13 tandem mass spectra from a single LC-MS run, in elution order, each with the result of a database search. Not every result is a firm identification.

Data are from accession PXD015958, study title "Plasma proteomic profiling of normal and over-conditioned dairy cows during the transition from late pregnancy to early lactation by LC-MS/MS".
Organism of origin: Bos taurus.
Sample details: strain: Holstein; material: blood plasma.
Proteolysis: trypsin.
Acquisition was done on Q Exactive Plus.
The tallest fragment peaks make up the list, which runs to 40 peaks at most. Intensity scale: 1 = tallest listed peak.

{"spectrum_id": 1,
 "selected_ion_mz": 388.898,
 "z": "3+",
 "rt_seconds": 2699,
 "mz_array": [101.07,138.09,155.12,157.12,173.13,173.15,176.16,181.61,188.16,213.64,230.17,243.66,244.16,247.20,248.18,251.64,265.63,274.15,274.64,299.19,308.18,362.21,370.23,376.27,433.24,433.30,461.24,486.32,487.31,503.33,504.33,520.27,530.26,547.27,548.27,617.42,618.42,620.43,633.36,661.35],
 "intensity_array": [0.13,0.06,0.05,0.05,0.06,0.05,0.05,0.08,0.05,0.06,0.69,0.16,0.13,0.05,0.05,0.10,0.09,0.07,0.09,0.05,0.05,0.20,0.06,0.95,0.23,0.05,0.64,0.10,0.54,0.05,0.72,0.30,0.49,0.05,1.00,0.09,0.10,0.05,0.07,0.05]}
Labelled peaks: [(376.27, "y1"), (504.33, "y3"), (617.42, "y4"), (548.27, "b3"), (661.35, "b4"), (486.32, "y3-H2O"), (487.31, "y3-NH3"), (244.16, "y3-NH3++"), (370.23, "b2-H2O"), (530.26, "b3-H2O"), (520.27, "a3"), (633.36, "a4"), (230.17, "cleaved tag")]
Proposed peptide: [TMT6plex]-TGC[Carbamidomethyl]IGAK[TMT6plex] (80%); else something else (20%)

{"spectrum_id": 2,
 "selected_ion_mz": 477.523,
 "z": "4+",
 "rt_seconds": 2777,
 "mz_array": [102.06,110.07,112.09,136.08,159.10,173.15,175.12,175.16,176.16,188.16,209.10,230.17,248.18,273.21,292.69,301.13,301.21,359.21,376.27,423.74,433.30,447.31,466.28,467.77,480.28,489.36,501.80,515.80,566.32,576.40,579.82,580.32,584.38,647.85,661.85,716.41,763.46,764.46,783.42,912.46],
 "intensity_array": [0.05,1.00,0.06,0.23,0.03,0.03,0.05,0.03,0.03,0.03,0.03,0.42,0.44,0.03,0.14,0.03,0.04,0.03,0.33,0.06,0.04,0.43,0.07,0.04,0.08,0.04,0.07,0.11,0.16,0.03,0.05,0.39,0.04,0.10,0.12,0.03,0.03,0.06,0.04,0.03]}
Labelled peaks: -
Proposed peptide: unidentified

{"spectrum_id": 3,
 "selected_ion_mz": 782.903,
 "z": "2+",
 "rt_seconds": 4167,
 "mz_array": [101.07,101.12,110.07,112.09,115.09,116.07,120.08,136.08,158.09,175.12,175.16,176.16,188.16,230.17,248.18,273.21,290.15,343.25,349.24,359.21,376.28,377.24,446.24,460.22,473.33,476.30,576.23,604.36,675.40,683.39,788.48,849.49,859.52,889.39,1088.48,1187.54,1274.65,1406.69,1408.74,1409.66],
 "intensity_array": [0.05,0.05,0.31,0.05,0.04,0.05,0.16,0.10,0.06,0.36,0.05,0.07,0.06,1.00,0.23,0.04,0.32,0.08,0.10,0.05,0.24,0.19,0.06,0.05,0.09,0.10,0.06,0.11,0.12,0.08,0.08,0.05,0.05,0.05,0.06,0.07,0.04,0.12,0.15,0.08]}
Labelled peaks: [(175.12, "y1"), (290.15, "y2"), (576.23, "y5"), (889.39, "y8"), (1088.48, "y10"), (1187.54, "y11"), (377.24, "b1"), (476.30, "b2"), (604.36, "b3"), (675.40, "b4"), (788.48, "b5"), (859.52, "b6"), (1274.65, "b10"), (158.09, "y1-NH3"), (349.24, "a1"), (101.07, "immonium Q"), (112.09, "immonium R-NH3"), (120.08, "immonium F"), (230.17, "cleaved tag")]
Proposed peptide: [TMT6plex]-FVQALAEGNDDR with an M+1 precursor (99%)
Calculated monoisotopic mass: 1562.7892 Da; Explained intensity: 60%; Stretches of unproven order: G8-D10

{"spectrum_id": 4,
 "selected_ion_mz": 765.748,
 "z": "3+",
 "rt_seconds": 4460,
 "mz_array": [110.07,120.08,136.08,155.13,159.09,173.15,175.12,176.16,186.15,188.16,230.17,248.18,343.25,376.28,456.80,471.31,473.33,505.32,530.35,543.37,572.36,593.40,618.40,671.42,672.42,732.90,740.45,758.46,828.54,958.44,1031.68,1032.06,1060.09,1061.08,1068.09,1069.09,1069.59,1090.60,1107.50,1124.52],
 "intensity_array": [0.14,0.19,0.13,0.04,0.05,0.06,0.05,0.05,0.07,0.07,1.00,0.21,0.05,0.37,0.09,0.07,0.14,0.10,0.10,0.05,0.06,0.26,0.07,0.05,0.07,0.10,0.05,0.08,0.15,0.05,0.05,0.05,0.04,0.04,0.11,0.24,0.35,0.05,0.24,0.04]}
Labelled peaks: -
Proposed peptide: unknown

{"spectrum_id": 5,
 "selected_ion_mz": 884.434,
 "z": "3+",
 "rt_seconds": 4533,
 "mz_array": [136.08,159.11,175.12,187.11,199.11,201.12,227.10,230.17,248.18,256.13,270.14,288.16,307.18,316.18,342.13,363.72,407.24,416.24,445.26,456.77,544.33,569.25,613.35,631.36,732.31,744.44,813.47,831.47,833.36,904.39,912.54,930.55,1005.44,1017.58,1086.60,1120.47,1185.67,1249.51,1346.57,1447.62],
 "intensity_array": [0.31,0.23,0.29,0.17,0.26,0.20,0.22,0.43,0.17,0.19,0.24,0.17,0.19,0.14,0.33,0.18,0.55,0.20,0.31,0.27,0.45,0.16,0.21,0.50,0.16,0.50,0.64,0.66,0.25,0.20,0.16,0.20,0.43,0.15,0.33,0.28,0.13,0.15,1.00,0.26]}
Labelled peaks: [(175.12, "y1"), (569.25, "y4"), (732.31, "y5"), (833.36, "y6"), (904.39, "y7"), (1005.44, "y8"), (1120.47, "y9"), (1249.51, "y10"), (1346.57, "y11"), (1447.62, "y12"), (445.26, "b2"), (544.33, "b3"), (631.36, "b4"), (744.44, "b5"), (831.47, "b6"), (930.55, "b7"), (1017.58, "b8"), (613.35, "b4-H2O"), (813.47, "b6-H2O"), (912.54, "b7-H2O"), (1086.60, "b9-H2O"), (1185.67, "b10-H2O"), (159.11, "int(VS-CO)"), (187.11, "int(VS)"), (199.11, "int(TP)"), (201.12, "int(SL)"), (227.10, "int(PE)"), (270.14, "int(SLS-H2O)"), (288.16, "int(SLS)"), (342.13, "int(PED)"), (136.08, "immonium Y"), (230.17, "cleaved tag")]
Proposed peptide: [TMT6plex]-SQVSLSVSSVTPEDTATYYC[Carbamidomethyl]AR with an M+1 precursor (99%)
Calculated monoisotopic mass: 2649.2795 Da; Explained intensity: 84%; Stretches of unproven order: S1-Q2, S9-V10, Y19-A21

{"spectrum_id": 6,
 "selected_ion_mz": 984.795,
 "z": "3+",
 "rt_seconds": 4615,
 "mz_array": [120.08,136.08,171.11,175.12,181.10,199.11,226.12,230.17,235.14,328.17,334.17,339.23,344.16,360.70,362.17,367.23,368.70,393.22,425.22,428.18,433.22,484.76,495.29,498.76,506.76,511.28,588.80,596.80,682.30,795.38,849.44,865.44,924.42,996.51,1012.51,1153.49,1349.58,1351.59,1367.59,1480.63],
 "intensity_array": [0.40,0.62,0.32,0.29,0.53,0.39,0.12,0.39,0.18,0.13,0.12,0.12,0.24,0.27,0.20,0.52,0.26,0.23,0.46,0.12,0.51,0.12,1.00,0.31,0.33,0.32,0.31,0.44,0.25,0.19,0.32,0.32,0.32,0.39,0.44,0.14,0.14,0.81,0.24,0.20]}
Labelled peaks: [(175.12, "y1"), (393.22, "y3"), (682.30, "y5"), (795.38, "y6"), (924.42, "y7"), (1153.49, "y9"), (1351.59, "y11"), (1480.63, "y12"), (367.23, "b1"), (495.29, "b2"), (360.70, "b4++"), (849.44, "b5"), (425.22, "b5++"), (996.51, "b6"), (498.76, "b6++"), (596.80, "b8-H2O++"), (339.23, "a1"), (171.11, "int(PT-CO)"), (181.10, "int(PT-H2O)"), (199.11, "int(PT)"), (226.12, "int(QP)"), (344.16, "int(FP[Oxidation]T-H2O)"), (362.17, "int(FP[Oxidation]T)"), (428.18, "int(PTND)"), (120.08, "immonium F"), (136.08, "immonium Y"), (230.17, "cleaved tag")]
Proposed peptide: [TMT6plex]-HQPQEFP[Oxidation]TYVEPTNDEIC[Carbamidomethyl]EAFR (40%); else [TMT6plex]-HQP[Oxidation]QEFPTYVEPTNDEIC[Carbamidomethyl]EAFR (30%); else something else (30%)
The doubt is over which residue is modified.

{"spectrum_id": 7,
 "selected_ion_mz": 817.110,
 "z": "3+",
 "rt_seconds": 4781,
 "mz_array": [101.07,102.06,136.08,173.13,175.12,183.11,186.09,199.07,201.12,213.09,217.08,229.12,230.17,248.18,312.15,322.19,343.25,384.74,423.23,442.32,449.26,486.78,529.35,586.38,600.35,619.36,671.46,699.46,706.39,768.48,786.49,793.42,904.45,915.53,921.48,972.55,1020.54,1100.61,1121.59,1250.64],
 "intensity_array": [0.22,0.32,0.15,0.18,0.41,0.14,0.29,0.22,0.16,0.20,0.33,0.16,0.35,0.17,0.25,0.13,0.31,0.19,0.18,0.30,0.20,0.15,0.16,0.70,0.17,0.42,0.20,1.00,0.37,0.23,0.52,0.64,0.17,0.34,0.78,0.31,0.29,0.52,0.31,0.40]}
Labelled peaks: [(175.12, "y1"), (322.19, "y2"), (423.23, "y3"), (619.36, "y5"), (706.39, "y6"), (793.42, "y7"), (921.48, "y8"), (1020.54, "y9"), (1121.59, "y10"), (1250.64, "y11"), (343.25, "b1"), (442.32, "b2"), (529.35, "b3"), (586.38, "b4"), (699.46, "b5"), (786.49, "b6"), (915.53, "b7"), (972.55, "b8"), (1100.61, "b9"), (904.45, "y8-NH3"), (768.48, "b6-H2O"), (671.46, "a5"), (173.13, "int(IS-CO)"), (183.11, "int(IS-H2O)"), (186.09, "int(GQ)"), (199.07, "int(SE-H2O)"), (201.12, "int(IS)"), (217.08, "int(SE)"), (229.12, "int(VE)"), (101.07, "immonium Q"), (102.06, "immonium E"), (230.17, "cleaved tag")]
Proposed peptide: [TMT6plex]-IVSGISEGQVETVQSSPVTFR (75%); else something else (25%)

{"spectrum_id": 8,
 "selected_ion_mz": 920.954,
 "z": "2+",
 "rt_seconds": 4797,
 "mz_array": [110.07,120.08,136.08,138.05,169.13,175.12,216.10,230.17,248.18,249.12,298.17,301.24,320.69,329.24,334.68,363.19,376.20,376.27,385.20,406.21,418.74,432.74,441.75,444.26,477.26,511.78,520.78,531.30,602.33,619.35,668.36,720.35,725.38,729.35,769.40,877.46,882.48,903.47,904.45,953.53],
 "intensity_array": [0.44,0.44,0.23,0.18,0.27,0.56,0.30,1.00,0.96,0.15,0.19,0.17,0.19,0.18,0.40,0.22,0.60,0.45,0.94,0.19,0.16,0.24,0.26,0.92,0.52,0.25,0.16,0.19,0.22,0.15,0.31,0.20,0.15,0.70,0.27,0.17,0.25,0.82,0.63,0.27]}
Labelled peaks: [(329.24, "b1"), (444.26, "b2"), (531.30, "b3"), (668.36, "b4"), (769.40, "b5"), (882.48, "b6"), (953.53, "b7"), (477.26, "b7++"), (520.78, "b8++"), (729.35, "b12++"), (511.78, "b8-H2O++"), (720.35, "b12-H2O++"), (301.24, "a1"), (110.07, "immonium H"), (120.08, "immonium F"), (230.17, "cleaved tag")]
Proposed peptide: [TMT6plex]-VDSHTLASSNTDFAF (99%)
Calculated monoisotopic mass: 1839.8842 Da; Explained intensity: 42%; Stretches of unproven order: S9-D12, F13-F15

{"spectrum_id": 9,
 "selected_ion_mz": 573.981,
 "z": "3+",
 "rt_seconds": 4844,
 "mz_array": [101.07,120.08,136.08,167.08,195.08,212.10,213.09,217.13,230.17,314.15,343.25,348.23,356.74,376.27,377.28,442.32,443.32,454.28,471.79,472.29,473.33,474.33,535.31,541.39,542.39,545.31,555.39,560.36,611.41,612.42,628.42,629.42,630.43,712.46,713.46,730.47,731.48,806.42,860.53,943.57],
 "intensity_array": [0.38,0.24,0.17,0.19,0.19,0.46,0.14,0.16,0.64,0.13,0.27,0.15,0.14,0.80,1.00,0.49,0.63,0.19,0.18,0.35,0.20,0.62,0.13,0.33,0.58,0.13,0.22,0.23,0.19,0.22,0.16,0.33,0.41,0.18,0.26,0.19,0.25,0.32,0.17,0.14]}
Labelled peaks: -
Proposed peptide: not identified

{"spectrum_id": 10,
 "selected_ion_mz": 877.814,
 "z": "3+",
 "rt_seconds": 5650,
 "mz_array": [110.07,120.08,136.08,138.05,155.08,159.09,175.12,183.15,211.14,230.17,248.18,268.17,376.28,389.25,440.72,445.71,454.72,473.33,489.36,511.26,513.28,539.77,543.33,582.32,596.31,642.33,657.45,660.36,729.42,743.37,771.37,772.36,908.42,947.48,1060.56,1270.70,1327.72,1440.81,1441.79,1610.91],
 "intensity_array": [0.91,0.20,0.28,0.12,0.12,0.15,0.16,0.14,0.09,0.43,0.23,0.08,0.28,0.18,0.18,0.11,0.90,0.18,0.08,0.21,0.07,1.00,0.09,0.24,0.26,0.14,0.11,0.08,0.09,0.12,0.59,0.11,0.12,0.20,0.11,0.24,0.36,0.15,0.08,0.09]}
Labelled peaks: -
Proposed peptide: unassigned

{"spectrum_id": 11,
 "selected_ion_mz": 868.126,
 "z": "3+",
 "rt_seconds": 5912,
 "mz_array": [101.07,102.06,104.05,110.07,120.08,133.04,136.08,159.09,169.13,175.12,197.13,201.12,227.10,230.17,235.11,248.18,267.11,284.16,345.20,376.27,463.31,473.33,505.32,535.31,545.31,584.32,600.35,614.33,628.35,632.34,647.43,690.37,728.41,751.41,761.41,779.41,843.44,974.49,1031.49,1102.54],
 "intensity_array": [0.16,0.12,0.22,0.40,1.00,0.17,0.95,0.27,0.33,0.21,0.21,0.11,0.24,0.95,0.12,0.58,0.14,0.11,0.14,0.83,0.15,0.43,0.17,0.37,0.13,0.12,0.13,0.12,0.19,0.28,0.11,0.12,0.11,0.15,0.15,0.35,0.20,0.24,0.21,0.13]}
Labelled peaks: [(175.12, "y1"), (974.49, "y8"), (1102.54, "y9"), (535.31, "b7++"), (628.35, "b9++"), (101.07, "immonium Q"), (102.06, "immonium E"), (104.05, "immonium M"), (230.17, "cleaved tag")]
Proposed peptide: [TMT6plex]-RENIVLDEGMLQSLMELPER with an M+1 precursor (75%); else something else (25%)

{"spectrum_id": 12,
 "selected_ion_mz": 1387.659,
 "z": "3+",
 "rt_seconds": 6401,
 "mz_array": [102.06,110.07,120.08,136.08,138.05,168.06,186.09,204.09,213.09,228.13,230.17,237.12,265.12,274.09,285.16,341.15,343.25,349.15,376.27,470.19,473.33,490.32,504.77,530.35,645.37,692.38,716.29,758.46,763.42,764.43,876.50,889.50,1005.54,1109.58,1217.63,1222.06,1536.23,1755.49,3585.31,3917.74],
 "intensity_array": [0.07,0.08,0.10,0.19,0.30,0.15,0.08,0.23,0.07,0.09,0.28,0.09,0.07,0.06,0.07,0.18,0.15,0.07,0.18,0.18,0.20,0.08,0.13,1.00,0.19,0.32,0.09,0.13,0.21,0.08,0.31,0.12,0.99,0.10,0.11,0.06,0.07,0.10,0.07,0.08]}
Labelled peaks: [(376.27, "y1"), (473.33, "y2"), (530.35, "y3"), (645.37, "y4"), (758.46, "y5"), (889.50, "y6"), (1109.58, "y8"), (343.25, "b1"), (490.32, "b2"), (692.38, "b4"), (763.42, "b5"), (876.50, "b6"), (1005.54, "b7"), (1217.63, "b9"), (186.09, "int(GQ)"), (213.09, "int(PD)"), (228.13, "int(QV)"), (237.12, "int(YT-CO)"), (265.12, "int(YT)"), (285.16, "int(GQV)"), (341.15, "int(PDQ)"), (349.15, "int(YGQ)"), (470.19, "int(EPDQ)"), (102.06, "immonium E"), (120.08, "immonium F"), (136.08, "immonium Y"), (230.17, "cleaved tag")]
Proposed peptide: [TMT6plex]-IFSDALEPDQEYTYGQVVQFEC[Carbamidomethyl]NSGYMLDGPK[TMT6plex] with an M+2 precursor (25%); else [TMT6plex]-IFSDALEPDQEYTYGQVVQFEC[Carbamidomethyl]N[Deamidated]SGYMLDGPK[TMT6plex] with an M+1 precursor (25%); else [TMT6plex]-IFSDALEPDQEYTYGQVVQ[Deamidated]FEC[Carbamidomethyl]NSGYMLDGPK[TMT6plex] with an M+1 precursor (15%); else [TMT6plex]-IFSDALEPDQEYTYGQ[Deamidated]VVQFEC[Carbamidomethyl]NSGYMLDGPK[TMT6plex] with an M+1 precursor (15%); else something else (20%)
The 1 Da shift has two readings: isotope or deamidation.

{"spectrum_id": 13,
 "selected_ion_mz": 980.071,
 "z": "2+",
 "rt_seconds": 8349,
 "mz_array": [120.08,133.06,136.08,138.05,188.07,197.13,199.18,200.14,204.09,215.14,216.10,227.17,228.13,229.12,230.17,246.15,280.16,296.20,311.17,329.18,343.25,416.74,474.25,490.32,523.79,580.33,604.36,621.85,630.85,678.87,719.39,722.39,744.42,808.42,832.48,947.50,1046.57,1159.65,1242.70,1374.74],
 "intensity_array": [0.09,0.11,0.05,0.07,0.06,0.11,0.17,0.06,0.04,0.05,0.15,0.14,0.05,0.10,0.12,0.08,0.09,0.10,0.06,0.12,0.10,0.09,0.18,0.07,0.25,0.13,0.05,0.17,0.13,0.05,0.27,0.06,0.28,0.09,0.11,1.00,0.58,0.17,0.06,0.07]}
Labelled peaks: [(133.06, "y1"), (246.15, "y2"), (343.25, "b1"), (490.32, "b2"), (604.36, "b3"), (719.39, "b4"), (832.48, "b5"), (947.50, "b6"), (1046.57, "b7"), (1159.65, "b8"), (1374.74, "b10"), (228.13, "y2-H2O"), (229.12, "y2-NH3"), (197.13, "int(LT-H2O)"), (199.18, "int(LI-CO)"), (215.14, "int(LT)"), (216.10, "int(TN)"), (227.17, "int(LI)"), (311.17, "int(LTN-H2O)"), (329.18, "int(LTN)"), (120.08, "immonium F"), (230.17, "cleaved tag")]
Proposed peptide: [TMT6plex]-LFNDLDVLTNLILLN (99%)
Calculated monoisotopic mass: 1958.1291 Da; Explained intensity: 66%; Stretches of unproven order: T9-N10